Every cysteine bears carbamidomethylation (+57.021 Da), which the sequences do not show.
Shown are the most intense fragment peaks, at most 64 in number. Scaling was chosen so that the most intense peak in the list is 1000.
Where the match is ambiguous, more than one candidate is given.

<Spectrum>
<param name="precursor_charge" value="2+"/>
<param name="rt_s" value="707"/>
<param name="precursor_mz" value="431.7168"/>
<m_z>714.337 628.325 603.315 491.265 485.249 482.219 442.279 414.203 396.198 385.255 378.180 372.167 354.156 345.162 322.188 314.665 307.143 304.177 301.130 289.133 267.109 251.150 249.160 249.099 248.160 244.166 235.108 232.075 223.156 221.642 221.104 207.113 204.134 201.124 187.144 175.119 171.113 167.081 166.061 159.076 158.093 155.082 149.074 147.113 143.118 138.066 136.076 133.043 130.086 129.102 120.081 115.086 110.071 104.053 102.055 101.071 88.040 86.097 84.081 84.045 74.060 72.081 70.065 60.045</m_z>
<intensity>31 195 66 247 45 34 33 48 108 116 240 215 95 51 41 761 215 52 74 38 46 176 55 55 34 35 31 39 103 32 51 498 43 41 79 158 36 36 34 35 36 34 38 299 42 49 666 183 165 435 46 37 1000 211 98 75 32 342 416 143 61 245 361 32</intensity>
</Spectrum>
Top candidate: AYHLACK (confidence 99%)
Elemental formula: C38H59N11O10S
Share of listed intensity explained: 71%
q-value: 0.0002
Source protein: Protein kinase C and casein kinase substrate in neurons protein 1 (Pacsin1, Q61644)
Residues: 156-162
Protein's organism: Mus musculus
Observed mass: 861.419 Da
Fragment ions:
84.08 → immonium K-NH3
86.10 → immonium L/I
110.07 → immonium H
129.10 → y(1)-H2O
130.09 → y(1)-NH3
133.04 → immonium C(cam)
136.08 → immonium Y
147.11 → y(1)
207.11 → a(2)
223.16 → internal-HL-CO
232.08 → internal-AC
235.11 → b(2)
251.15 → internal-HL
289.13 → y(2)-H2O
301.13 → internal-YH
307.14 → y(2)
314.67 → y(5)^2
322.19 → internal-HLA
354.16 → b(3)-H2O
372.17 → b(3)
378.18 → y(3)
396.20 → y(6)^2
482.22 → internal-HLAC
485.25 → b(4)
491.27 → y(4)
628.33 → y(5)

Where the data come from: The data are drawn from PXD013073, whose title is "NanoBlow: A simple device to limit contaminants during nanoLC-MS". The sample was taken from Mus musculus. Protease: trypsin. Setup: Q Exactive, HCD.